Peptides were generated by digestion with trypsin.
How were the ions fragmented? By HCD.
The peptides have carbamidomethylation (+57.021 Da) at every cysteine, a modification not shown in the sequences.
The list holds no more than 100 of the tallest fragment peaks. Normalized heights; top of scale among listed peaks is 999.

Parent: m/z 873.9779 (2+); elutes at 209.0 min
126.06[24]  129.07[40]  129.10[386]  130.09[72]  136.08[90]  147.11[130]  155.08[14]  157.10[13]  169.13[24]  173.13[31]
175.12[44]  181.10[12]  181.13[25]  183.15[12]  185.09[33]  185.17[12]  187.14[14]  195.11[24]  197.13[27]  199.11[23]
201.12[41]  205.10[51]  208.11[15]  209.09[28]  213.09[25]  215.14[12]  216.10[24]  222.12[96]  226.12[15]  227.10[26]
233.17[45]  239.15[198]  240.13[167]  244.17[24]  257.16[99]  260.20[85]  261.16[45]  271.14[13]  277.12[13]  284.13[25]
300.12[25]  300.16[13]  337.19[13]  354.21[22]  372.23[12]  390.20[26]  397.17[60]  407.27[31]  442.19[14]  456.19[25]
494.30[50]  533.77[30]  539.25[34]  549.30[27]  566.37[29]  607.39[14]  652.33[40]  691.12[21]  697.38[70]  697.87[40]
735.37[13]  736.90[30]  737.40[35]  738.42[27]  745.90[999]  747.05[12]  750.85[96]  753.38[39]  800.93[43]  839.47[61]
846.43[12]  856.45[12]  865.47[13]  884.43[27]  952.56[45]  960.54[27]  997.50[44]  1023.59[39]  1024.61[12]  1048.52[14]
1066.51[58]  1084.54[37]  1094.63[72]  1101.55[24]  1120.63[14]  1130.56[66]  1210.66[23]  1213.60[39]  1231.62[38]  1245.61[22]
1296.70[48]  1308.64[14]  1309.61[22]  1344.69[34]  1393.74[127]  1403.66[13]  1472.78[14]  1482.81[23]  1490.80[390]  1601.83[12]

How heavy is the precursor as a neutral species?
Taking the proton mass 1.00728 off the m/z and then multiplying by 2 gives 1745.941 Da.

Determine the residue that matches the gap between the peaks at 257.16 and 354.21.
Observed difference: 97.05. Matching residue: proline (P). Residue mass: 97.05.

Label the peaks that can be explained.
[(129.10, "y1-H2O+"), (130.09, "y1-NH3+"), (147.11, "y1+"), (157.10, "internal PS-CO"), (173.13, "internal LS-CO"), (185.09, "internal PS"), (187.14, "internal LT-CO"), (195.11, "internal PP"), (197.13, "internal LT-H2O"), (201.12, "internal LS"), (215.14, "internal LT"), (226.12, "internal QP"), (233.17, "internal FI-CO"), (239.15, "b2-H2O+"), (240.13, "b2-NH3+"), (257.16, "b2+"), (260.20, "y2+"), (261.16, "internal FI"), (300.12, "internal PSD"), (337.19, "b3-NH3+"), (354.21, "b3+"), (407.27, "y3+"), (442.19, "internal PSDAA"), (494.30, "y4+"), (539.25, "internal PPSDAA"), (607.39, "y5+"), (697.38, "y13++"), (735.37, "b14-H2O++"), (736.90, "y14-H2O++"), (737.40, "y14-NH3++"), (738.42, "y6+"), (745.90, "y14++"), (800.93, "b15++"), (839.47, "y7+"), (865.47, "precursor-NH3++"), (952.56, "y8+"), (1023.59, "y9+"), (1094.63, "y10+"), (1296.70, "y12+"), (1393.74, "y13+"), (1472.78, "y14-H2O+"), (1490.80, "y14+"), (1601.83, "y15-NH3+")]

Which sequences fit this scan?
{"KQPPSDAALTMLSFIK": "99%"}

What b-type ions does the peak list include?
b2, b3 and b15.

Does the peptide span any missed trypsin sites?
The number of missed sites is 1: after K1.

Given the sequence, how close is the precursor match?
Calculated m/z 873.9766 implies an error of +1.5 ppm.

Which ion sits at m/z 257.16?
The ion observed at m/z 257.16 is b2+. It represents the first 2 residues (KQ), charge 1+.